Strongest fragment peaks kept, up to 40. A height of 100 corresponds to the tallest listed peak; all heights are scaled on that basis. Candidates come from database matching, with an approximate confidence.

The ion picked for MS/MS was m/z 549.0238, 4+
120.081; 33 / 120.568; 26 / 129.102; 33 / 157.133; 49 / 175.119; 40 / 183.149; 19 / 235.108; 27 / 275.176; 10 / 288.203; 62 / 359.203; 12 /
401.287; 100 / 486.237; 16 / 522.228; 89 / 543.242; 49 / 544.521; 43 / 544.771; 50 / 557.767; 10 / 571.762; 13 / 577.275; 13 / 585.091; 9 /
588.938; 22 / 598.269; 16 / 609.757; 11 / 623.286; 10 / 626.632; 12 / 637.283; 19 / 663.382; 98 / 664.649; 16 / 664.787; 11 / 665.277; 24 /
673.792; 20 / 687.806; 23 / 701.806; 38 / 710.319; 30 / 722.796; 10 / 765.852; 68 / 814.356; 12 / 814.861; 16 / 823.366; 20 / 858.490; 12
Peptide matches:
1. AIQYVFAPDVMEKDFLLR with a calcium ion in place of two protons (+37.947 Da); the site is not settled, probability 40%
Measured neutral mass: 2192.066 Da
Annotated peaks:
120.081; 33 <Imm-F> / 120.568; 26 <?> / 129.102; 33 <?> / 157.133; 49 <a2> / 175.119; 40 <y1> / 183.149; 19 <?> / 235.108; 27 <?> / 275.176; 10 <?> / 288.203; 62 <y2> / 359.203; 12 <?> /
401.287; 100 <y3> / 486.237; 16 <?> / 522.228; 89 <?> / 543.242; 49 <?> / 544.521; 43 <p-18(4+)> / 544.771; 50 <p-17(4+)> / 557.767; 10 <?> / 571.762; 13 <?> / 577.275; 13 <?> / 585.091; 9 <?> /
588.938; 22 <?> / 598.269; 16 <?> / 609.757; 11 <?> / 623.286; 10 <?> / 626.632; 12 <?> / 637.283; 19 <?> / 663.382; 98 <y5> / 664.649; 16 <?> / 664.787; 11 <?> / 665.277; 24 <?> /
673.792; 20 <?> / 687.806; 23 <?> / 701.806; 38 <?> / 710.319; 30 <?> / 722.796; 10 <?> / 765.852; 68 <b13(2+)> / 814.356; 12 <b14-18(2+)> / 814.861; 16 <b14-18(2+) iso1> / 823.366; 20 <b14(2+)> / 858.490; 12 <?>

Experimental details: This one is from Caenorhabditis elegans. Recombinant proteins cross-linked with 0.5 mM BS3, cross-linked bands excised from SDS-PAGE, in-gel trypsin digest; Vanquish Neo with 50 cm µPAC Neo column, 60 min gradient; Orbitrap Ascend DDA, stepped HCD. Experimental condition: treatment: BS3 cross-linking; dose: 0.5 mM BS3; extract: in-gel trypsin digest of cross-linked bands. Digestion was done with trypsin. The instrument used was Orbitrap Ascend.